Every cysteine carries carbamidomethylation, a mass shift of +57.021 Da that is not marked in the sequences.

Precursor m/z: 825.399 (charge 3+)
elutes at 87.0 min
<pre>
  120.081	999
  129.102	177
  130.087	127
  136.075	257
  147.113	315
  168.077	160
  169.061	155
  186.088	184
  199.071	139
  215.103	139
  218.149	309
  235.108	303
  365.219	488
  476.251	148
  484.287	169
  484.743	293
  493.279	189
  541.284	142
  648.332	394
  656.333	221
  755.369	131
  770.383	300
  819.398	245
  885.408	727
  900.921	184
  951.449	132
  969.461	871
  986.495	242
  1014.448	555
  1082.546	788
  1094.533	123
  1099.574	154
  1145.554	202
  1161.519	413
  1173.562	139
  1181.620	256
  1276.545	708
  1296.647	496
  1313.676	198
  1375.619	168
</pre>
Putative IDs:
1. QGTSELRVDLVDFEDNYQFAK - 99%
Mods: none
Intensity explained: 94%
Species: Homo sapiens
Neutral mass: 2473.175 Da
Order not fixed by the main ion series: S4-D9
Peak identities: 147.113 (y1) | 218.149 (y2) | 365.219 (y3) | 493.279 (y4) | 656.333 (y5) | 770.383 (y6) | 885.408 (y7) | 1014.448 (y8) | 1161.519 (y9) | 1276.545 (y10) | 1375.619 (y11) | 1094.533 (y18(2+)) | 1173.562 (y20(2+)) | 186.088 (b2) | 986.495 (b9) | 1099.574 (b10) | 1313.676 (b12) | 129.102 (y1-18) | 130.087 (y1-17) | 476.251 (y4-17) | 168.077 (b2-18) | 169.061 (b2-17) | 755.369 (b7-17) | 969.461 (b9-17) | 484.743 (b9-18(2+)) | 1082.546 (b10-17) | 541.284 (b10-18(2+)) | 1181.620 (b11-17) | 1296.647 (b12-17) | 648.332 (b12-18(2+)) | 900.921 (b16-18(2+)) | 819.398 (parent-18(3+)) | 215.103 (internal VD) | 484.287 (internal LRVD) | 120.081 (immonium F) | 136.075 (immonium Y)

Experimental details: The material is from Homo sapiens. Conditions of this sample: material: hemodialysis membrane eluate; clinical group: end stage renal disease; treatment: hemodialysis; extract: chaotropic buffer elution; time: day 9; method: Orbitrap Exploris 480 with FAIMS. Protease for the digest: trypsin. Peptides were fragmented with HCD.